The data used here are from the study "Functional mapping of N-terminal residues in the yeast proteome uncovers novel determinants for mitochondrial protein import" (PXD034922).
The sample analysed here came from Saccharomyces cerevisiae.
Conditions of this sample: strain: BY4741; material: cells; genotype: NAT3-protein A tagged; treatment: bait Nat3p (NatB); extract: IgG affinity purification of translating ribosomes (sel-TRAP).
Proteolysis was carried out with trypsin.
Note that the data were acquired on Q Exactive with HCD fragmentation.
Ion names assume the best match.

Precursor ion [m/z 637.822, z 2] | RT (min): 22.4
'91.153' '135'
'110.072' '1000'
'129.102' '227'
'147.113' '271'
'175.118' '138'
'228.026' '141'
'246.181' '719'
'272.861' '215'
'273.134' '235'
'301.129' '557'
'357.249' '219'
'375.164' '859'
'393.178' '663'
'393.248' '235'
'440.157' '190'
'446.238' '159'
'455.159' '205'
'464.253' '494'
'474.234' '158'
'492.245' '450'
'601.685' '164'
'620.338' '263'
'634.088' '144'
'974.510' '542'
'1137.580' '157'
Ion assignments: 147.113 y1 +K; 357.249 y3 +PL; 974.510 y9; 1137.580 y10 +Y; 301.129 b2 +HY; 129.102 y1-H2O; 273.134 a2; 110.072 immonium H
Best hit: HYETNVSSPLK
Confidence: 90%
Modified residues: none | Elemental formula: C56H87N15O19 | Monoisotopic mass: 1273.6303 Da | Matched intensity: 38% | Bonds covered: 4 of 10 | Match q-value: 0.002 | Protein match: Serine/threonine-protein kinase BCK1/SLK1/SSP31 (BCK1, Q01389) | Position in protein: 404-414 | Protein's organism: Saccharomyces cerevisiae